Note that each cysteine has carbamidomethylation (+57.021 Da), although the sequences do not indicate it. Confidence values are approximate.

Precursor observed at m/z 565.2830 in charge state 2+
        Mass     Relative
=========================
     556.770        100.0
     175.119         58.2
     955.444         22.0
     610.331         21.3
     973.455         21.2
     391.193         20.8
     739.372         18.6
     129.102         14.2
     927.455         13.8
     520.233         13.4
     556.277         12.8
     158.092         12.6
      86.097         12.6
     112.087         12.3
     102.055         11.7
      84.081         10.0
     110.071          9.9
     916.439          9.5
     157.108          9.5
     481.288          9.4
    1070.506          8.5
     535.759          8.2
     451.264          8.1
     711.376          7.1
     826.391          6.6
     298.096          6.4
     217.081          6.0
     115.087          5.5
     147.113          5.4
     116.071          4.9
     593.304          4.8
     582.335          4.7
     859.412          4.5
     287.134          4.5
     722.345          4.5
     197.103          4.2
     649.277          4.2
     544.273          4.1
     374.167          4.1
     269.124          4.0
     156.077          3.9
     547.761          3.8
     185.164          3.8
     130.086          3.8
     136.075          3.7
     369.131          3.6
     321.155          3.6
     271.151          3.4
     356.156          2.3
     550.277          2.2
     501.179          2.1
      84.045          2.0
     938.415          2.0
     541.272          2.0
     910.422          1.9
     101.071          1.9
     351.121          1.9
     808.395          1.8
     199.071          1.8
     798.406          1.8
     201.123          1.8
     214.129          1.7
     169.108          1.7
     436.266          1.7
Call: RGGPLEESER [99%]
Modified residues: none | Elemental formula: C45H76N16O18 | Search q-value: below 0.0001 | Precursor neutral mass: 1128.551 Da | Order not fixed by the main ion series: P4-L5, S8-E9
Identified fragments:
- y1, 175.119
- y3, 391.193
- y4, 520.233
- y5, 649.277
- y7, 859.412
- y8, 916.439
- y9, 973.455
- b2, 214.129
- b3, 271.151
- b5, 481.288
- b6, 610.331
- b7, 739.372
- b9, 955.444
- y1-H2O, 157.108
- y1-NH3, 158.092
- y2-NH3, 287.134
- y3-NH3, 374.167
- b2-NH3, 197.103
- b6-NH3, 593.304
- b7-NH3, 722.345
- b8-H2O, 808.395
- b9-NH3, 938.415
- a6, 582.335
- a7, 711.376
- a9, 927.455
- p-H2O 2+, 556.277
- p-NH3 2+, 556.770
- int(ES-H2O), 199.071
- int(ES), 217.081
- immonium E-H2O, 84.045
- immonium L/I, 86.097
- immonium E, 102.055
- immonium R-NH3, 112.087

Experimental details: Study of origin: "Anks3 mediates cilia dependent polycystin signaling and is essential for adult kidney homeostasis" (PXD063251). The sample under study is from Mus musculus. Proteins were digested with trypsin. Mass spectrometer used: Q Exactive Plus.